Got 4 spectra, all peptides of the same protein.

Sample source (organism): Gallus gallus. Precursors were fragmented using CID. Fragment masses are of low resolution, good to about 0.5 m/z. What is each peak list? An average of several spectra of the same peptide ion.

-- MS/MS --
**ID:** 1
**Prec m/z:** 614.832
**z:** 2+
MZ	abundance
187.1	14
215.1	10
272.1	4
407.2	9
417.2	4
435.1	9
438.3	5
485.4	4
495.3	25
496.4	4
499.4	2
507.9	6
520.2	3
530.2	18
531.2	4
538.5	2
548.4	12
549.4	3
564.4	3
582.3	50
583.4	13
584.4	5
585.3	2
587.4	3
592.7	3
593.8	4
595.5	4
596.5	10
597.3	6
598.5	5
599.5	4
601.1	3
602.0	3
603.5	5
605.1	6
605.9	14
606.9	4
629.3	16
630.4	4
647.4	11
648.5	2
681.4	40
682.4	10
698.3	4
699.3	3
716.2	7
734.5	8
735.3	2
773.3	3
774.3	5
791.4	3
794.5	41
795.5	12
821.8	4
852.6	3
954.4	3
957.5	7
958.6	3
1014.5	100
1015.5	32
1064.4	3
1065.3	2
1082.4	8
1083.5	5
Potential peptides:
  TIGYLVSGYQK | confident
Assignments: 1014.5 = y9, 582.3 = y5, 794.5 = y7, 681.4 = y6, 1015.5 = y9 M+1, 495.3 = y4, 530.2 = b5-18, 629.3 = b6-18, 187.1 = a2, 605.9 = precursor-18^2, 583.4 = y5 M+1, 548.4 = b5, 795.5 = y7 M+1, 647.4 = b6, 215.1 = b2, 682.4 = y6 M+1, 435.1 = b4, 407.2 = a4, 734.5 = b7, 957.5 = y8, 507.9 = y9^2, 438.3 = y3, 417.2 = b4-18, 531.2 = b5-18 M+1, 496.4 = y4 M+1, 630.4 = b6-18 M+1, 272.1 = b3, 791.4 = b8, 958.6 = y8 M+1, 549.4 = b5 M+1, 648.5 = b6 M+1

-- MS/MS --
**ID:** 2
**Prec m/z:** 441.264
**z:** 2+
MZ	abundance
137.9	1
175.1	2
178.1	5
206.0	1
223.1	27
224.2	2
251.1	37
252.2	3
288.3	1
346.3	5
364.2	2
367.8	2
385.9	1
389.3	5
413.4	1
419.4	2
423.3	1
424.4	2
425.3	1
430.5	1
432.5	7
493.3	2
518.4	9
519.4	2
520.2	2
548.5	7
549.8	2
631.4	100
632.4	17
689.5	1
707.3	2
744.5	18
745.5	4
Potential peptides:
  HILETIR | confident
Assignments: 631.4 = y5, 251.1 = b2, 223.1 = a2, 744.5 = y6, 632.4 = y5 M+1, 518.4 = y4, 432.5 = precursor-18^2, 389.3 = y3, 346.3 = b3-18, 745.5 = y6 M+1, 493.3 = b4, 519.4 = y4 M+1, 175.1 = y1

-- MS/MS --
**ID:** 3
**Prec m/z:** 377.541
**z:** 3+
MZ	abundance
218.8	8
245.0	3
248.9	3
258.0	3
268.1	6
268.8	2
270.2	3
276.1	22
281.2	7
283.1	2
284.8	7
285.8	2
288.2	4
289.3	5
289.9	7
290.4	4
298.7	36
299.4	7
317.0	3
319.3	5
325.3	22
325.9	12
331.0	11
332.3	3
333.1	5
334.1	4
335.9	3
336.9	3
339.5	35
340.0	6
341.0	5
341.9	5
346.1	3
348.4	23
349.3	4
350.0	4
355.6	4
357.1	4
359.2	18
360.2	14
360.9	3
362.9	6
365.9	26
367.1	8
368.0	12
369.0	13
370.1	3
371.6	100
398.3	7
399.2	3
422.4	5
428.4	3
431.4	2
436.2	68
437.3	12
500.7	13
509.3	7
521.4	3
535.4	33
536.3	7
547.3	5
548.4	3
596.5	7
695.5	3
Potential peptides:
  IRQPTVC[Carbamidomethyl]TR | confident
Assignments: 371.6 = precursor-18^3, 436.2 = y3, 298.7 = b5^2, 339.5 = b6-18^2, 535.4 = y4, 348.4 = b6^2, 276.1 = y2, 437.3 = y3 M+1, 218.8 = y3^2, 398.3 = b3, 536.3 = y4 M+1, 596.5 = b5, 695.5 = b6, 270.2 = b2

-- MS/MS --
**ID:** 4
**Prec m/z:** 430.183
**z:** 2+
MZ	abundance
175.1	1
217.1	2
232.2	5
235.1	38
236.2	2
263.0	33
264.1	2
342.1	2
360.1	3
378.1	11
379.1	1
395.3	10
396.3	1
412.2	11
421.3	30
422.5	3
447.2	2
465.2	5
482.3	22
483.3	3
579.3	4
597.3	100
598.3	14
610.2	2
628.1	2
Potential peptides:
  DFDSYGR | confident
Assignments: 597.3 = y5, 235.1 = a2, 263.0 = b2, 421.3 = precursor-18^2, 482.3 = y4, 598.3 = y5 M+1, 378.1 = b3, 395.3 = y3, 232.2 = y2, 579.3 = y5-18, 360.1 = b3-18, 483.3 = y4 M+1, 610.2 = b5-18, 447.2 = b4-18, 175.1 = y1, 379.1 = b3 M+1, 396.3 = y3 M+1

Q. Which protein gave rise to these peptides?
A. Ovostatin (P20740).

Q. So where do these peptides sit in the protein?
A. DFDSYGR (282-288), IRQPTVCTR (692-700), HILETIR (736-742), TIGYLVSGYQK (1012-1022).

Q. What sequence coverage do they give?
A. 2% (34 of 1473 residues).